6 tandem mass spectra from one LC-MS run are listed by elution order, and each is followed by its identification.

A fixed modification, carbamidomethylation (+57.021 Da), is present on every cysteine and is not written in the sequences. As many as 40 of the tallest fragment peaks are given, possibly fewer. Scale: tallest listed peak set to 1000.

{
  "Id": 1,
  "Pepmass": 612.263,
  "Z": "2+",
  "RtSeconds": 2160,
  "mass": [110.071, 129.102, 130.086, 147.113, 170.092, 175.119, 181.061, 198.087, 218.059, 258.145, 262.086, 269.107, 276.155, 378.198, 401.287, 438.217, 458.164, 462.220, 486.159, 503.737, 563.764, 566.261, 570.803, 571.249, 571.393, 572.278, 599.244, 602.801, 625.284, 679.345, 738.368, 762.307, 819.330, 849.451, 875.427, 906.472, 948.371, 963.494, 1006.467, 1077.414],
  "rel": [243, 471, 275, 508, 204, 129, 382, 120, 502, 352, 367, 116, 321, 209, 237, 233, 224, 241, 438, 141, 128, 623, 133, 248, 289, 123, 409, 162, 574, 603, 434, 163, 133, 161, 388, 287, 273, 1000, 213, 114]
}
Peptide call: GCMHIYGEEK
Probability correct: 99%
Chemical formula: C51H78N14O17S2
What each peak is:
- 110.071: imm(H)
- 129.102: y(1)-H2O
- 130.086: y(1)-NH3
- 147.113: y(1)
- 218.059: b(2)
- 258.145: y(2)-H2O
- 269.107: int MH
- 276.155: y(2)
- 438.217: y(7) 2+
- 458.164: a(4)
- 462.220: y(4)
- 486.159: b(4)
- 503.737: y(8) 2+
- 571.249: a(5)
- 599.244: b(5)
- 625.284: y(5)
- 738.368: y(6)
- 762.307: b(6)
- 819.330: b(7)
- 875.427: y(7)
- 948.371: b(8)
- 1006.467: y(8)
- 1077.414: b(9)

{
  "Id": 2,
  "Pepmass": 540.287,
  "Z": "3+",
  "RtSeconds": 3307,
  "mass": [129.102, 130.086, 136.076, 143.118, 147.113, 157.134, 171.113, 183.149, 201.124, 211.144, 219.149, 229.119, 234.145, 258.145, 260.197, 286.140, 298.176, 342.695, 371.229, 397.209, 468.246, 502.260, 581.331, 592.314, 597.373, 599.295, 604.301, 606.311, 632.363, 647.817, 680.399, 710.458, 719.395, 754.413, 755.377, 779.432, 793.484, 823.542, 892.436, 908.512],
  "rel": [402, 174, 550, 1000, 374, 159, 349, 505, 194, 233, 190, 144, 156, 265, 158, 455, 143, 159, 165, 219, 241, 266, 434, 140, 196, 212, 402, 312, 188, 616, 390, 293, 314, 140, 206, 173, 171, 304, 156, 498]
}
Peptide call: IPISPAFHYSMGGIK picked at isotope +1
Probability correct: 99%
Chemical formula: C76H116N18O19S
What each peak is:
- 129.102: y(1)-H2O
- 130.086: y(1)-NH3
- 136.076: imm(Y)
- 147.113: y(1)
- 183.149: a(2)
- 211.144: b(2)
- 260.197: y(2)
- 298.176: int PIS
- 502.260: y(14) 3+
- 592.314: y(6)
- 604.301: y(11) 2+
- 647.817: y(12) 2+
- 755.377: y(7)
- 892.436: y(8)

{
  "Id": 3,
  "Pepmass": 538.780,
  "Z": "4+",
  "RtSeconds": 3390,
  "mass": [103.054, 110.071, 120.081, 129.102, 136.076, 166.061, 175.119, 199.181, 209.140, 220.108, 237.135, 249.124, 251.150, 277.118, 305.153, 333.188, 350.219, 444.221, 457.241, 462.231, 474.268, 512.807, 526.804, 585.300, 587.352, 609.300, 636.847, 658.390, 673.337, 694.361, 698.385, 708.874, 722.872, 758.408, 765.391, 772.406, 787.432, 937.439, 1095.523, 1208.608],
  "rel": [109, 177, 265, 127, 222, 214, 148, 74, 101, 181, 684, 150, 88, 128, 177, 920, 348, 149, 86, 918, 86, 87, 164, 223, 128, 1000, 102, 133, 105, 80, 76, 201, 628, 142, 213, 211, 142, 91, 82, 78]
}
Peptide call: VHILTHTLHYGN[Deamidated]GVFEGTR
Probability correct: 98%
Chemical formula: C97H146N28O28
What each peak is:
- 110.071: imm(H)
- 120.081: imm(F)
- 136.076: imm(Y)
- 175.119: y(1)
- 209.140: a(2)
- 237.135: b(2)
- 249.124: int FE-CO
- 251.150: int HI
- 277.118: int FE
- 305.153: y(5) 2+
- 333.188: y(3)
- 350.219: b(3)
- 444.221: y(4)-H2O
- 462.231: y(4)
- 526.804: b(9) 2+
- 609.300: y(5)
- 636.847: b(11) 2+
- 694.361: b(12) 2+
- 722.872: b(13) 2+
- 765.391: y(7)
- 772.406: b(14) 2+
- 937.439: y(9)

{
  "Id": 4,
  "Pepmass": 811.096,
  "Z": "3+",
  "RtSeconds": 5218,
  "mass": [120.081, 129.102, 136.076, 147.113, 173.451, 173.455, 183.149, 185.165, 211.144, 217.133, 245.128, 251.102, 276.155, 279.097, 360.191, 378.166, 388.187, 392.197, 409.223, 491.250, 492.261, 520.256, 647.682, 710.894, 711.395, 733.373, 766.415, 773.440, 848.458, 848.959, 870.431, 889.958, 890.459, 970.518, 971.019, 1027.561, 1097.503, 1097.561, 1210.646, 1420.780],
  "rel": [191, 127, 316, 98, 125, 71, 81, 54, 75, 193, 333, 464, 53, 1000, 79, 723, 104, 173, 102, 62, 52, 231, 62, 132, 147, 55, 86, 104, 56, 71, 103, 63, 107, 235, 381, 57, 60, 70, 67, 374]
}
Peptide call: DYVIPFFQPILNLHTNEIEK picked at isotope +1
Probability correct: 99%
Chemical formula: C115H172N26O32
What each peak is:
- 120.081: imm(F)
- 129.102: y(1)-H2O
- 136.076: imm(Y)
- 147.113: y(1)
- 183.149: int IP-CO
- 211.144: int IP
- 217.133: int PF-CO
- 245.128: int PF
- 251.102: a(2)
- 276.155: y(2)
- 279.097: b(2)
- 378.166: b(3)
- 392.197: int PFF
- 491.250: b(4)
- 492.261: y(8) 2+
- 520.256: int PFFQ
- 710.894: y(12) 2+
- 711.395: y(12) 2+ isotope
- 733.373: y(6)
- 766.415: y(13)-NH3 2+
- 848.458: y(14) 2+
- 848.959: y(14) 2+ isotope
- 870.431: y(7)
- 970.518: y(16) 2+
- 971.019: y(16) 2+ isotope
- 1097.561: y(9)
- 1210.646: y(10)
- 1420.780: y(12)

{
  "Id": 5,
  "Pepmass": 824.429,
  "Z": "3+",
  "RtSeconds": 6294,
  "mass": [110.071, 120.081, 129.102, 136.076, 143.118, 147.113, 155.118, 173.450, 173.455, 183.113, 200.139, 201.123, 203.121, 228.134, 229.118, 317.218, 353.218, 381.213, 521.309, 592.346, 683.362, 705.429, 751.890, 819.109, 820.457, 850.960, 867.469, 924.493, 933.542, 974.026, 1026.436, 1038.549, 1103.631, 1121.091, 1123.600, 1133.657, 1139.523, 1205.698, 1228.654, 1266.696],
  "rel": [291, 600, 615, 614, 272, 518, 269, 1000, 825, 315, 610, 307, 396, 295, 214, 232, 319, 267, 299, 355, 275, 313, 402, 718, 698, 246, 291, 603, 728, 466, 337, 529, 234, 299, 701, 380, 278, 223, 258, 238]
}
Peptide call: AGIGYDGGMFGLQASLIDLAGFGLK
Probability correct: 90%
Chemical formula: C113H175N27O33S
What each peak is:
- 120.081: imm(F)
- 129.102: y(1)-H2O
- 136.076: imm(Y)
- 147.113: y(1)
- 228.134: int GIG
- 317.218: y(3)
- 353.218: y(7) 2+
- 521.309: y(5)
- 592.346: y(6)
- 705.429: y(7)
- 820.457: y(8)
- 933.542: y(9)
- 1026.436: b(11)
- 1133.657: y(11)
- 1139.523: b(12)

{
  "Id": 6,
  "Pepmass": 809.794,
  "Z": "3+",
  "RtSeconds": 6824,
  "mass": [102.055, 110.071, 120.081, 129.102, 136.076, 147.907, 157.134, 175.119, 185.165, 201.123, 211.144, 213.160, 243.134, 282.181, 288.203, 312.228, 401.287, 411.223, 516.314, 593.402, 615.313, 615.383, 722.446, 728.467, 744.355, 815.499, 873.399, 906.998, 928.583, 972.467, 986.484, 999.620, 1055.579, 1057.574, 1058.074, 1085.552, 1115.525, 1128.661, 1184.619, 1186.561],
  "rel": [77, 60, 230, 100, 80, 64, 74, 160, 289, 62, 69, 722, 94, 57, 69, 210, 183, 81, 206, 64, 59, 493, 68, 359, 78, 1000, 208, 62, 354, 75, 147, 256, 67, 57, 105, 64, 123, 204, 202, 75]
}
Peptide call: VIVPLAEGFEEIEALSIVDILR picked at isotope +2
Probability correct: 99%
Chemical formula: C112H185N25O34
What each peak is:
- 102.055: imm(E)
- 120.081: imm(F)
- 175.119: y(1)
- 185.165: a(2)
- 201.123: int LS
- 211.144: int PL
- 213.160: b(2)
- 243.134: int EI
- 282.181: int PLA
- 288.203: y(2)
- 312.228: b(3)
- 401.287: y(3)
- 411.223: int PLAE
- 516.314: y(4)
- 593.402: b(6)
- 615.313: int PLAEGF
- 615.383: y(5)
- 722.446: b(7)
- 728.467: y(6)
- 815.499: y(7)
- 928.583: y(8)
- 999.620: y(9)
- 1055.579: b(10)
- 1057.574: y(19) 2+
- 1058.074: y(19) 2+ isotope
- 1128.661: y(10)
- 1184.619: b(11)

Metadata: Species in the dataset: Sulfurospirillum multivorans and Sulfurospirillum cavolei NBRC 109482. Proteomics of Sulfurospirillum multivorans and Sulfurospirillum cavolei to study fermentative hydrogen production. Cells were grown on pyruvate alone (fermentation) or pyruvate with fumarate as electron acceptor (respiration), and their proteomes were compared to identify the hydrogenase and enzymes involved in fermentation. Experimental condition: material: cells; extract: crude extract, short SDS gel cleanup. Proteins were proteolysed with trypsin. Instrument and fragmentation method: Orbitrap Fusion, HCD.